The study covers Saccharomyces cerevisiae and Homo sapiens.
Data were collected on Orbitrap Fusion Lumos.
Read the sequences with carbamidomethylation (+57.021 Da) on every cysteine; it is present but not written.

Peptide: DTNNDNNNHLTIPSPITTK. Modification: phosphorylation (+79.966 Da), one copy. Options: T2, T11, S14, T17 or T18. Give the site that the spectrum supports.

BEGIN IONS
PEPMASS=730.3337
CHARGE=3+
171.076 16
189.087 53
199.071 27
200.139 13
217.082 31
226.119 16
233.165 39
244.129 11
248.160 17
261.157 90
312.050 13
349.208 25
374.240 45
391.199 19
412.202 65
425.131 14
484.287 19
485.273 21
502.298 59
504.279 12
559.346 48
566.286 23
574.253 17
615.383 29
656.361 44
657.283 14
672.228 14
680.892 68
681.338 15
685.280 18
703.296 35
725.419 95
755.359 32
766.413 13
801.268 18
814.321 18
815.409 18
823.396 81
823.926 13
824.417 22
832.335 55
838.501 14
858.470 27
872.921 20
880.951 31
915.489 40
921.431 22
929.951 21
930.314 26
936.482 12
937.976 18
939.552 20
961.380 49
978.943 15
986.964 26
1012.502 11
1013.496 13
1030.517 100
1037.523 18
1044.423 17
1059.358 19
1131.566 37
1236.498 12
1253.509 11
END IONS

Putting the modification on S14 matches y7++ at 412.202, y7 at 823.396 and y8 at 936.482; putting it on T11 does not. Take y3 at 349.208 and y5 at 559.346: this evidence fits S14 and not T17. y2 at 248.160, y3 at 349.208 and y5 at 559.346 can be explained by S14 but not by T18. The location is S14: DTNNDNNNHLTIPS(ph)PITTK.

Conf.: 99%
Assignments:
a2: 189.087
b2-H2O: 199.071
b2: 217.082
y2: 248.160
y3: 349.208
y7++: 412.202
y5: 559.346
y7-H3PO4: 725.419
y14-H3PO4++: 766.413
y14++: 815.409
y7: 823.396
y15-H3PO4++: 823.926
y15-H3PO4++ iso1: 824.417
y8-H3PO4: 838.501
y15++: 872.921
y16-H3PO4++: 880.951
y16-NH3++: 921.431
y16++: 929.951
y8: 936.482
y17-H3PO4++: 937.976
y9-H3PO4: 939.552
y17++: 986.964
y9: 1037.523
b11-NH3: 1236.498
b11: 1253.509